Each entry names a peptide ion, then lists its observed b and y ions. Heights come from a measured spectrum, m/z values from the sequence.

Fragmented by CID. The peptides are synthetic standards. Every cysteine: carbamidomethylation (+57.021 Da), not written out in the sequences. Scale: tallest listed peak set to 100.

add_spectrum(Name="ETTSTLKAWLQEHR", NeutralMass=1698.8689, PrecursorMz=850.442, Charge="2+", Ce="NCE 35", mz_array=[312.178, 441.220, 470.243, 520.225, 534.291, 569.279, 590.833, 633.309, 641.357, 682.363, 684.873, 694.856, 735.397, 761.404, 763.386, 785.920, 832.441, 868.442, 939.480, 1018.520, 1067.574, 1131.604, 1180.659, 1259.663, 1281.706, 1368.738, 1388.706, 1469.786, 1525.765], intensity_array=[16, 8, 1, 1, 4, 20, 4, 6, 4, 31, 5, 2, 17, 5, 4, 14, 71, 60, 100, 7, 55, 6, 15, 3, 5, 3, 8, 1, 8], label=["y2", "y3", "y7++", "b5", "y8++", "y4", "y9++", "b6", "y10++", "y5", "y11++", "b12++", "y12++", "b7", "b13++", "y13++", "b8", "y6", "y7", "b9", "y8", "b10", "y9", "b11", "y10", "y11", "b12", "y12", "b13"])

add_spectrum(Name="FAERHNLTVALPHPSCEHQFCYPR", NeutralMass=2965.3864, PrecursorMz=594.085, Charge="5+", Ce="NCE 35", mz_array=[219.113, 272.172, 298.136, 321.161, 348.155, 356.858, 371.671, 378.183, 379.503, 435.235, 435.700, 485.249, 494.208, 496.269, 504.257, 534.783, 539.894, 557.630, 568.751, 570.301, 572.245, 609.940, 610.974, 626.844, 633.619, 641.315, 648.766, 653.988, 666.642, 675.370, 692.282, 699.674, 700.324, 738.019, 740.808, 742.334, 743.899, 776.033, 791.383, 792.426, 809.338, 821.720, 844.727, 857.864, 868.442, 870.393, 914.406, 915.957, 949.925, 980.478, 999.459, 1049.983, 1252.680], intensity_array=[3, 7, 1, 4, 3, 2, 1, 19, 2, 45, 9, 12, 38, 16, 5, 5, 3, 22, 4, 35, 23, 2, 5, 14, 18, 10, 6, 6, 36, 12, 9, 7, 76, 11, 100, 52, 21, 2, 2, 2, 6, 1, 3, 41, 2, 4, 4, 3, 12, 5, 2, 2, 4], label=["b2", "y2", "y4++", "b5++", "b3", "b9+++", "y5++", "b6++", "y8+++", "y3", "y6++", "b8++", "y11+++", "b13+++", "b4", "b9++", "y12+++", "b15+++", "y8++", "b10++", "y13+++", "y14+++", "b16+++", "b11++", "y15+++", "b5", "y9++", "b17+++", "y16+++", "b12++", "y10++", "b18+++", "y17+++", "y18+++", "y11++", "y5", "b13++", "y19+++", "b20+++", "b14++", "y12++", "y20+++", "b21+++", "y13++", "b7", "y6", "y14++", "b16++", "y15++", "b17++", "y16++", "y17++", "b11"])

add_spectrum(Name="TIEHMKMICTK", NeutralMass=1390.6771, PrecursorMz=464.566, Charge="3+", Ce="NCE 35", mz_array=[215.139, 326.661, 408.191, 436.212, 456.229, 521.275, 524.759, 589.280, 645.822, 652.316, 740.376, 911.451], intensity_array=[7, 2, 3, 2, 5, 4, 9, 100, 10, 5, 1, 1], label=["b2", "y5++", "y3", "b7++", "y7++", "y4", "y8++", "y9++", "y10++", "y5", "b6", "y7"])

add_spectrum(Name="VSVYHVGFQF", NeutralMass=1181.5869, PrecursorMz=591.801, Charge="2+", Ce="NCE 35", mz_array=[187.108, 286.176, 294.145, 441.213, 445.232, 449.239, 498.235, 509.261, 542.267, 586.298, 597.303, 685.367, 734.362, 742.388, 889.457, 897.425, 996.494, 1017.515, 1083.526], intensity_array=[5, 2, 10, 5, 4, 4, 21, 100, 11, 2, 2, 26, 20, 15, 34, 35, 30, 37, 11], label=["b2", "b3", "y2", "y3", "b8++", "b4", "y4", "b9++", "y9++", "b5", "y5", "b6", "y6", "b7", "b8", "y7", "y8", "b9", "y9"])

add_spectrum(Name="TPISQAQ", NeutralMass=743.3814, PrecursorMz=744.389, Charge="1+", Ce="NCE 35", mz_array=[218.114, 312.192, 346.172, 399.224, 433.204, 527.282, 546.288, 598.320, 643.341], intensity_array=[4, 9, 5, 5, 24, 45, 6, 100, 8], label=["y2", "b3", "y3", "b4", "y4", "b5", "y5", "b6", "y6"])